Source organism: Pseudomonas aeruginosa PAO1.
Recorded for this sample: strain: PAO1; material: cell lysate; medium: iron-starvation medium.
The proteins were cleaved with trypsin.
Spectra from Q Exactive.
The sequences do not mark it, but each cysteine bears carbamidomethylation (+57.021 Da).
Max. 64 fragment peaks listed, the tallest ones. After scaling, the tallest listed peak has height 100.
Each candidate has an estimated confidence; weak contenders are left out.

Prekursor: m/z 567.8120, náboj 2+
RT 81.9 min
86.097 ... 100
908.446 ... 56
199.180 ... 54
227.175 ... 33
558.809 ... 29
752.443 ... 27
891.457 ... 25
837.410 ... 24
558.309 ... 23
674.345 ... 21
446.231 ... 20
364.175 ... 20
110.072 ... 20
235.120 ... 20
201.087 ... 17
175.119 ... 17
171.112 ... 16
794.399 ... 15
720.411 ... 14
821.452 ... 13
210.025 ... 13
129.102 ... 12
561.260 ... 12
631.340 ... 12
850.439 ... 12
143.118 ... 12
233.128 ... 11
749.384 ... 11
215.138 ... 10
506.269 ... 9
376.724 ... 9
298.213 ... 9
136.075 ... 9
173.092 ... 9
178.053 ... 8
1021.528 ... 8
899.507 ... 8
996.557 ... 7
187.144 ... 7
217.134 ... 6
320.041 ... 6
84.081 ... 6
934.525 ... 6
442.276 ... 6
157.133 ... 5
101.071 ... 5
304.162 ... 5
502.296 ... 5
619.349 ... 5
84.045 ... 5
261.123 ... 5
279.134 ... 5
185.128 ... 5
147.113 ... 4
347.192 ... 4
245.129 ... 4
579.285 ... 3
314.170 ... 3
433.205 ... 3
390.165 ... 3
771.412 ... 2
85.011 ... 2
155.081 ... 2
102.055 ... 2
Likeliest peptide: LLAYLQEER
Certainty: very strong, 99%
Formula: C51H83N13O16 | Monoisotopic mass: 1133.6081 Da | Precursor mass error: +1.2 ppm | Explained intensity: 47% | Cleavages seen: 8 of 8 | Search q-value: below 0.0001
Fragment matches: immonium L/I at 86.097, y7 at 908.446, a2 at 199.180, b2 at 227.175, p-H2O^2+ at 558.809, y6 at 837.410, y5 at 674.345, y1 at 175.119, y4 at 561.260, b3 at 298.213, immonium Y at 136.075, y8 at 1021.528, LA-CO internal at 157.133, immonium Q at 101.071, y2 at 304.162, immonium E-H2O at 84.045, LA internal at 185.128, y3 at 433.205, immonium E at 102.055